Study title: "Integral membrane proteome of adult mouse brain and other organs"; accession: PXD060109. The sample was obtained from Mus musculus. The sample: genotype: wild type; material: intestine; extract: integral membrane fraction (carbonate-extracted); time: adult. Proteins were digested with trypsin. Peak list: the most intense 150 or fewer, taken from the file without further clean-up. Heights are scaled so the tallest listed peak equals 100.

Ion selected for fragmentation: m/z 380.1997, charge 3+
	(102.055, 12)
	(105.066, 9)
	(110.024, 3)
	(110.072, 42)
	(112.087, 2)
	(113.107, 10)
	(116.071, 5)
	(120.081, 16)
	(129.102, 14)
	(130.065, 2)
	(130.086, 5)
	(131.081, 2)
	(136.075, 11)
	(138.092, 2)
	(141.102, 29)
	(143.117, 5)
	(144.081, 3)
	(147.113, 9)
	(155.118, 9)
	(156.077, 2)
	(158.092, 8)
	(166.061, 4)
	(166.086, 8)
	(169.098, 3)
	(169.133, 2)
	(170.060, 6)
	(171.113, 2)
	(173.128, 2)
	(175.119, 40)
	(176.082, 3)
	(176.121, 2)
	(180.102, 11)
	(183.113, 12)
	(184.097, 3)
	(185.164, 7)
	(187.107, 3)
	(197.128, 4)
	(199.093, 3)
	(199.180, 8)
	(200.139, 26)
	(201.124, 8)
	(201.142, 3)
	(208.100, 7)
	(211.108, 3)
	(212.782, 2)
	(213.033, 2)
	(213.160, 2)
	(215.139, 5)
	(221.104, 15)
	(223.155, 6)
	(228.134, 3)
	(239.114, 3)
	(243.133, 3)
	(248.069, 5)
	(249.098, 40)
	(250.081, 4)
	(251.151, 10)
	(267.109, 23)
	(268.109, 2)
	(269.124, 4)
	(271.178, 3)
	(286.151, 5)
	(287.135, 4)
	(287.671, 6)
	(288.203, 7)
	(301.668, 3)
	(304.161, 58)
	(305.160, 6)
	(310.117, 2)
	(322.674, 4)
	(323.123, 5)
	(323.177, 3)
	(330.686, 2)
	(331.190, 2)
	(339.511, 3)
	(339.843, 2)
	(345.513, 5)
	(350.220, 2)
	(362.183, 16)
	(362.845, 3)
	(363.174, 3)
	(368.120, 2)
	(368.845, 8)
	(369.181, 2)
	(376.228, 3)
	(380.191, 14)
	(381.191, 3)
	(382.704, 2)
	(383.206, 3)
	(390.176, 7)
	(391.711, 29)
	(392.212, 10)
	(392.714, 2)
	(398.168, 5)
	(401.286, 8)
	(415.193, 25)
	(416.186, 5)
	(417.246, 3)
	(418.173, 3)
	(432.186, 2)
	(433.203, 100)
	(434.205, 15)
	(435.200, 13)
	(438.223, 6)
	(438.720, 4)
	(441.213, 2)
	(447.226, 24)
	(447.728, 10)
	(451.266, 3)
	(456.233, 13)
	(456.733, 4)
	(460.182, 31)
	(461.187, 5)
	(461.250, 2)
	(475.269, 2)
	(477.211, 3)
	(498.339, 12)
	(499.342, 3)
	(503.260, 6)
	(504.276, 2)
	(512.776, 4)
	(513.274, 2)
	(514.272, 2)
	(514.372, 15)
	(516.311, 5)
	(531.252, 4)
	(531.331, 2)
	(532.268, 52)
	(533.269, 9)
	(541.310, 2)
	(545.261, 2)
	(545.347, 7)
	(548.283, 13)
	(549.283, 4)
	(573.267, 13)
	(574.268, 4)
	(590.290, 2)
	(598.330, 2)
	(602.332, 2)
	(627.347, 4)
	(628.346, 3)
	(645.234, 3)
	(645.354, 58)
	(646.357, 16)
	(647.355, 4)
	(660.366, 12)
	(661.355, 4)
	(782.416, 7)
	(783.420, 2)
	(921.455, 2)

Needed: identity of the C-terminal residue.
Arginine, i.e. R.

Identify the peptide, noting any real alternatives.
1. NLEHLVEER | 0.99

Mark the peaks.
imm. E at 102.06 | imm. H at 110.07 | imm. R-NH3 at 112.09 | y1-NH3 at 158.09 | y1 at 175.12 | y1 isotope at 176.12 | internal-LV-CO at 185.16 | a2 at 200.14 | a2 isotope at 201.14 | y3-H2O++ at 208.10 | b2-NH3 at 211.11 | internal-LV at 213.16 | internal-LE-CO at 215.14 | internal-HL-CO at 223.16 | b2 at 228.13 | internal-EH-CO at 239.11 | internal-LE at 243.13 | internal-EH-H2O at 249.10 | internal-HL at 251.15 | internal-EH at 267.11 | internal-EH isotope at 268.11 | y2-H2O at 286.15 | y2-NH3 at 287.14 | y2 at 304.16 | internal-HLV at 350.22 | internal-LEH-H2O at 362.18 | internal-LEH at 380.19 | internal-LEH isotope at 381.19 | y6-H2O++ at 382.70 | y6++ at 391.71 | y6++ isotope at 392.21 | y6++ 2nd isotope at 392.71 | y3-H2O at 415.19 | y3 at 433.20 | y3 isotope at 434.21 | y7-H2O++ at 447.23 | y7-H2O++ isotope at 447.73 | y7++ at 456.23 | y7++ isotope at 456.73 | b4-NH3 at 477.21 | y8++ at 512.78 | y8++ isotope at 513.27 | y4 at 532.27 | y4 isotope at 533.27 | b5-NH3 at 590.29 | y5-H2O at 627.35 | y5-H2O isotope at 628.35 | y5 at 645.35 | y5 isotope at 646.36 | y5 2nd isotope at 647.36 | y6 at 782.42 | y6 isotope at 783.42